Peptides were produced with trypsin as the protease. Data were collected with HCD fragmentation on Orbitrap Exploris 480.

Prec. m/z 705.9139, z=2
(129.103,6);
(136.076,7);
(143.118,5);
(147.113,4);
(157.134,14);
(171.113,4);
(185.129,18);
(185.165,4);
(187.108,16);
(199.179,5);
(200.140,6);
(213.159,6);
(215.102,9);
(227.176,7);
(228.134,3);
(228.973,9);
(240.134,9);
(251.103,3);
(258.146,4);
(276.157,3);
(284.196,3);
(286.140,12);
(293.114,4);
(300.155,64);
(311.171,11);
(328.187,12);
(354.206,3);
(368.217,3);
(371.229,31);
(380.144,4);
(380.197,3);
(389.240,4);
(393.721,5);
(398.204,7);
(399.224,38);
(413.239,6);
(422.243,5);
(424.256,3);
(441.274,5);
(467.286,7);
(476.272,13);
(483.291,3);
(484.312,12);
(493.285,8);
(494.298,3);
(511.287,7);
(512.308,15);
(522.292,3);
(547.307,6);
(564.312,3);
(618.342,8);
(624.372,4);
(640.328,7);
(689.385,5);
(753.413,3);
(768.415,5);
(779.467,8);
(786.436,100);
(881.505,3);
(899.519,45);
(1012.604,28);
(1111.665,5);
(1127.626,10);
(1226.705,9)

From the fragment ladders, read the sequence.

The 2+ precursor at m/z 705.9139 corresponds to a neutral mass of 1409.813 Da.

y series, read from the C-terminus, beginning at water plus a proton (19.018):
y1 147.113: +128.095 = K
y2 276.157: +129.044 = E
y3 389.240: +113.083 = L/I
y4 476.272: +87.032 = S
y5 547.307: +71.035 = A
y6 618.342: +71.035 = A
y7 689.385: +71.043 = A
y8 786.436: +97.051 = P
y9 899.519: +113.083 = L/I
y10 1012.604: +113.085 = L/I
y11 1111.665: +99.061 = V
y12 1226.705: +115.040 = D
End of the y ladder to MH+: 184.12 = a gap that may be A + L/I (this step gives no order)

Take a proton (1.007) as the start and read the b series from the N-terminus:
b2 185.129: +184.122 = a gap that may be A + L/I (this step gives no order)
b3 300.155: +115.026 = D
b4 399.224: +99.069 = V
b5 512.308: +113.084 = L/I

Reading, N- to C-terminus: [184.122 Da]DVLLPAAASLEK (unresolved stretches are given as masses). I and L are not distinguished.

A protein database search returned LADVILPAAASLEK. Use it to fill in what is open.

184.122: LA, 184.121 by calculation
The whole peptide comes to 1409.813 Da, against 1409.813 measured.

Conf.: high, 99%
Peaks accounted for: {"129.103": "y1-18", "147.113": "y1", "157.134": "a2", "185.129": "b2", "185.165": "internal VI-28", "187.108": "internal DV-28", "199.179": "internal IL-28", "213.159": "internal VI", "215.102": "internal DV", "227.176": "internal IL", "240.134": "internal PAA", "258.146": "y2-18", "276.157": "y2", "286.140": "internal ADV", "300.155": "b3", "311.171": "internal PAAA", "328.187": "internal DVI", "371.229": "y3-18", "389.240": "y3", "393.721": "y8(2+)", "398.204": "internal PAAAS", "399.224": "b4", "441.274": "internal DVIL", "476.272": "y4", "484.312": "a5", "494.298": "b5-18", "511.287": "internal PAAASL", "512.308": "b5", "547.307": "y5", "618.342": "y6", "689.385": "y7", "768.415": "y8-18", "786.436": "y8", "881.505": "y9-18", "899.519": "y9", "1012.604": "y10", "1111.665": "y11", "1226.705": "y12"}